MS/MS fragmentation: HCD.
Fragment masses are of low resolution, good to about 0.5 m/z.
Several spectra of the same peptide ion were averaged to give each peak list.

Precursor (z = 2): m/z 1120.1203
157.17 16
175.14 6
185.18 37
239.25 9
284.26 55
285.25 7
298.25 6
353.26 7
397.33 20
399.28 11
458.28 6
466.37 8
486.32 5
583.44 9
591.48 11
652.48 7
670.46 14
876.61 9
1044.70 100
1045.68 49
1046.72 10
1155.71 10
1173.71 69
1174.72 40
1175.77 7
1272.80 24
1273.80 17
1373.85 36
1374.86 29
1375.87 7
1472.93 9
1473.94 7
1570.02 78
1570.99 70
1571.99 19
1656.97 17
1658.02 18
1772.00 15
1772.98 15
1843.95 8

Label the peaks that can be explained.
a2 or y1-H2O at 157.17; y1 at 175.14; b2 at 185.18; b3 at 284.26; b4 at 397.33; b6 at 583.44; y5 at 591.48; b7-H2O at 652.48; b7 at 670.46; y8 at 876.61; y10 at 1044.70; y10 M+1 at 1045.68; y11-H2O at 1155.71; y11 at 1173.71; y11 M+1 at 1174.72; y12 at 1272.80; y12 M+1 at 1273.80; y13 at 1373.85; y13 M+1 at 1374.86; y14 at 1472.93; y14 M+1 at 1473.94; y15 at 1570.02; y15 M+1 at 1570.99; y16 at 1656.97; y16 M+1 at 1658.02; y17 at 1772.00; y17 M+1 at 1772.98

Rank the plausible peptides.
AIVLADSPVTVEPAGVEVAVFR [0.99]

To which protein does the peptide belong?
Riboflavin biosynthesis protein PYRD, chloroplastic (PYRD, B6TRH4), residues 280 to 301.

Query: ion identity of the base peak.
The peak at m/z 1044.70 comes from y10, that is, the last 10 residues (PAGVEVAVFR), charge 1+.

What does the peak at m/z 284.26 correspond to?
The peak at m/z 284.26 comes from b3, that is, the first 3 residues (AIV), charge 1+.

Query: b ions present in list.
b2, b3, b4, b6 and b7.